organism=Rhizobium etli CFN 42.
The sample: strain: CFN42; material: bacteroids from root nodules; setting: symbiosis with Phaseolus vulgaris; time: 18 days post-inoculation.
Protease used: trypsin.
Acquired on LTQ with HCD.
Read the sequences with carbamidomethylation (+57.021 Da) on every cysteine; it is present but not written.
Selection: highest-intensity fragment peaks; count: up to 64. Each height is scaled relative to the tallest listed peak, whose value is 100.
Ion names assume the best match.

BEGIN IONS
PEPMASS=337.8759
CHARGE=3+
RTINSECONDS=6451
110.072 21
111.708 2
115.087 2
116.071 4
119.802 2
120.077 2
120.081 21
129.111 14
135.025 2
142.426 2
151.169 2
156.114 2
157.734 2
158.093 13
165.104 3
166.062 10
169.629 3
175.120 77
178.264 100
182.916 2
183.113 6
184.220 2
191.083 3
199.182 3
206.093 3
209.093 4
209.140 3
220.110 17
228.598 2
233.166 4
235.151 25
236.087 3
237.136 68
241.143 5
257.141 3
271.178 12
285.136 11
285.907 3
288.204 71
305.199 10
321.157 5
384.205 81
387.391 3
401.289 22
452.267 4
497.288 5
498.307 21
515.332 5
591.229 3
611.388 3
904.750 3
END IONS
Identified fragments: 110.072 immonium H | 120.081 immonium F | 158.093 y1-NH3 | 175.120 y1 | 209.140 a2 | 237.136 b2 | 257.141 int HF-CO | 271.178 y2-NH3 | 285.136 int HF | 288.204 y2 | 384.205 b3 | 401.289 y3 | 497.288 b4 | 498.307 y4-NH3 | 515.332 y4 | 611.388 y5-NH3
Proposed peptides:
1. VHFLNLLR	confident
Modified residues: none | Calculated monoisotopic mass: 1010.6025 Da | Mass error: +3.3 ppm | Explained intensity: 63% | Backbone bonds with an ion: 6 of 7 | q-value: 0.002 | Species: Rhizobium etli | Observed mass: 1010.606 Da